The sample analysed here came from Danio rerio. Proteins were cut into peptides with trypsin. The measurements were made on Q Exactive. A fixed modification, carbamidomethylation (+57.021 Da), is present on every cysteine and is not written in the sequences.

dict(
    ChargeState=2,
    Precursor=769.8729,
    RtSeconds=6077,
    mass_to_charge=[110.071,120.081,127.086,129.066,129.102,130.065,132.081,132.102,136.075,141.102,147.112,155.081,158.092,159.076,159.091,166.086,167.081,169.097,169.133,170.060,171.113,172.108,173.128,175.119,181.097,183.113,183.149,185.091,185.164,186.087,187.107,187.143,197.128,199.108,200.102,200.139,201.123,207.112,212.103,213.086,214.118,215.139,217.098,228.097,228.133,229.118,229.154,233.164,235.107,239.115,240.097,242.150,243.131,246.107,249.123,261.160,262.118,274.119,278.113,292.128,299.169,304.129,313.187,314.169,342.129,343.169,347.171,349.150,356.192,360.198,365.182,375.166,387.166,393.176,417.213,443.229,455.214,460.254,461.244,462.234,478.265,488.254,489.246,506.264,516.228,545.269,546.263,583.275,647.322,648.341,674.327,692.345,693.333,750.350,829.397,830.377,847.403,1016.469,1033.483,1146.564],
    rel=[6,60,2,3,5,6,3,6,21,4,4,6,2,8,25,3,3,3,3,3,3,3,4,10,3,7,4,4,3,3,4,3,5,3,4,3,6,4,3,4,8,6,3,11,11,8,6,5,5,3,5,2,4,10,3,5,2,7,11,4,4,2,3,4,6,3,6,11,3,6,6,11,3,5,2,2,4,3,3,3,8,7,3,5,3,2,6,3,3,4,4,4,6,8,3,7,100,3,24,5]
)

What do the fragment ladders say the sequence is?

Precursor: m/z 769.8729; charge: 2+; neutral mass: 1537.731 Da.

The y ladder begins at 19.018 (water plus a proton) and is read from the C-terminus:
y1 175.119: +156.101 = R
y3 360.198: +185.079 = a gap that may be A + N, or G + Q (this step gives no order)
y4 489.246: +129.048 = E
y5 546.263: +57.017 = G
y6 693.333: +147.070 = F
y7 750.350: +57.017 = G
y8 847.403: +97.053 = P
y9 1033.483: +186.080 = W
y10 1146.564: +113.081 = L/I
Difference between MH+ and the last y ion: 392.17 = a gap that this step does not resolve

b ladder, starting at 1.007 for a proton, read from the N-terminus:
b2 159.076: +158.069 = a gap that may be A + S, or G + T (this step gives no order)
b3 246.107: +87.031 = S
b4 393.176: +147.069 = F
b5 506.264: +113.088 = L/I
b6 692.345: +186.081 = W

That gives <gap 158.069>SFLWPGFGE<gap 185.079>R; these steps do not settle the rest. Any L could be I.

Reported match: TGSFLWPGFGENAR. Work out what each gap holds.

158.069 = TG (calculated 158.069)
185.079 = NA (calculated 185.080)
The whole peptide comes to 1537.731 Da, against 1537.731 measured.

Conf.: very high
Annotated peaks: 847.403 -> y8, 120.081 -> immonium F, 159.091 -> immonium W, 1033.483 -> y9, 375.166 -> b4-H2O, 228.097 -> b3-H2O, 246.107 -> b3, 175.119 -> y1, 159.076 -> b2, 478.265 -> a5, 750.350 -> y7, 488.254 -> b5-H2O, 830.377 -> y8-NH3, 274.119 -> internal GSF-H2O, 360.198 -> y3, 546.263 -> y5, 693.333 -> y6, 365.182 -> a4, 155.081 -> internal PG, 261.160 -> internal FL, 506.264 -> b5, 235.107 -> internal SF, 1146.564 -> y10, 233.164 -> internal FL-CO, 393.176 -> b4, 292.128 -> internal GSF, 692.345 -> b6, 207.112 -> internal SF-CO, 674.327 -> b6-H2O, 829.397 -> y8-H2O, 489.246 -> y4, 186.087 -> internal NA, 1016.469 -> y9-NH3, 343.169 -> y3-NH3, 647.322 -> y11++, 217.098 -> internal SF-H2O, 158.092 -> y1-NH3, 262.118 -> internal GFG, 127.086 -> internal PG-CO